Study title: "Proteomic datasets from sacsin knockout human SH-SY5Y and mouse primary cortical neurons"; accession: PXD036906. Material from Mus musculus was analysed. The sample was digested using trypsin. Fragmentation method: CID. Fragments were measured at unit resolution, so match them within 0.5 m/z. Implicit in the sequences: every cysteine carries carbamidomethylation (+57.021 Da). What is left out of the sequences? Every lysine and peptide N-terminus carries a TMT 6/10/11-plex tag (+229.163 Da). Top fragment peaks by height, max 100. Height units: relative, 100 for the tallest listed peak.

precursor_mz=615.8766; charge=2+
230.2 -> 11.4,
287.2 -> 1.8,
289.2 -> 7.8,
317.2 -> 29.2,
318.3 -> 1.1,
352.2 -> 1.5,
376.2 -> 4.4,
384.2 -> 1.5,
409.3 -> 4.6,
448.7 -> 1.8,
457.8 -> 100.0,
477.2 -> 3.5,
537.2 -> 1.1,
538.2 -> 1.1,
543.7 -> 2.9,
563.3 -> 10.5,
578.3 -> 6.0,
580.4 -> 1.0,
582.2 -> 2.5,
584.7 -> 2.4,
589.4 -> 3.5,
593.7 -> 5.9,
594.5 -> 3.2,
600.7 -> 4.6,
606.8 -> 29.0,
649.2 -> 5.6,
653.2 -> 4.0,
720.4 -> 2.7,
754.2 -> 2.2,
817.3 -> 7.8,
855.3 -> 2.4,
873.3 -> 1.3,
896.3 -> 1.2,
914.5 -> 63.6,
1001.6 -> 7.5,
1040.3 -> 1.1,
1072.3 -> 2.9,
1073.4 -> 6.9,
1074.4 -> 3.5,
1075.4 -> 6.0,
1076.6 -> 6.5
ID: SPPAATTK [0.99]
Modified residues: only the fixed ones
Formula: C49[13C]8H97N11[15N]2O16
Monoisotopic mass: 1229.7385 Da
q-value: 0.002
Protein match: Membrane progesterone receptor epsilon (Paqr9, Q6TCG2)
Protein positions: 33-40
Protein's organism: Mus musculus
Neutral mass: 1229.739 Da
Ion assignments: 457.8 is y(7) 2+, 914.5 is y(7), 317.2 is b(1), 606.8 is precursor-H2O 2+, 289.2 is a(1), 817.3 is y(6), 578.3 is y(3), 649.2 is y(4), 409.3 is y(6) 2+, 376.2 is y(1), 653.2 is b(5), 477.2 is y(2), 720.4 is y(5), 582.2 is b(4), 855.3 is b(7), 754.2 is b(6)